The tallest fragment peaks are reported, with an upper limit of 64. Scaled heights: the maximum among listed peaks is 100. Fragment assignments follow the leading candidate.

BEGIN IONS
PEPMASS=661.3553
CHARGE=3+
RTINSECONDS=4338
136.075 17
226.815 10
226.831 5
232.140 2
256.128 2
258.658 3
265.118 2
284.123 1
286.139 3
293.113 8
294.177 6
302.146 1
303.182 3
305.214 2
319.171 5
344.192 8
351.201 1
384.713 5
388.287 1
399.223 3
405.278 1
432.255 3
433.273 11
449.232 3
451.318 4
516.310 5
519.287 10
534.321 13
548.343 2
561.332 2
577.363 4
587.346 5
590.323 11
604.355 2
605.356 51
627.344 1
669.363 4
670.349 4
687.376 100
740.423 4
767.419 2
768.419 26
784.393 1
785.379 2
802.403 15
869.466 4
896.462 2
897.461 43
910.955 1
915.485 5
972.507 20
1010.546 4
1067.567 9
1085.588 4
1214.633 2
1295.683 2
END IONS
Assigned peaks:
| m/z | ion |
|---|---|
| 136.075 | imm Y |
| 232.140 | y2 |
| 256.128 | int(PAS) |
| 265.118 | int(YE-CO) |
| 284.123 | int(DPA) |
| 286.139 | int(GLD) |
| 293.113 | int(YE) |
| 302.146 | y3-NH3 |
| 305.214 | cleaved tag |
| 319.171 | y3 |
| 344.192 | y7++ |
| 399.223 | int(LGLD) |
| 405.278 | a1 |
| 432.255 | y4 |
| 433.273 | b1 |
| 516.310 | b2-H2O |
| 519.287 | y5 |
| 534.321 | b2 |
| 577.363 | a3 |
| 587.346 | b3-H2O |
| 590.323 | y6 |
| 605.356 | b3 |
| 669.363 | y7-H2O |
| 670.349 | y7-NH3 |
| 687.376 | y7 |
| 740.423 | a4 |
| 768.419 | b4 |
| 784.393 | y8-H2O |
| 785.379 | y8-NH3 |
| 802.403 | y8 |
| 869.466 | a5 |
| 897.461 | b5 |
| 915.485 | y9 |
| 972.507 | y10 |
| 1010.546 | b6 |
| 1067.567 | b7 |
| 1085.588 | y11 |
| 1214.633 | y12 |
| 1295.683 | b9 |
Top candidate: [TMTpro]-QTAYELGLDPASLSGR
Est. probability: 99%
Other possibilities: none found
Modified residues: a TMTpro tag on the N-terminus
Elemental formula: C80[13C]7H141N21[15N]2O29
Calculated mass: 1981.0441 Da
Backbone bonds with an ion: 14 of 15
Protein match: Lipoprotein (Bd0803, Q6MPP5)
Species: Bdellovibrio bacteriovorus
Observed mass: 1981.044 Da

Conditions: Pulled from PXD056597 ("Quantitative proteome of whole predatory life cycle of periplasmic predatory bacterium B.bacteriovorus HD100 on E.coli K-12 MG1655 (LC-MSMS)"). The origin of the sample is Bdellovibrio bacteriovorus HD100. Sample details: strain: HD100 and K-12 MG1655; material: cell pellet; genotype: wild type; medium: Ca/HEPES buffer. The enzyme used for digestion was trypsin. MS instrument: Orbitrap Fusion Lumos.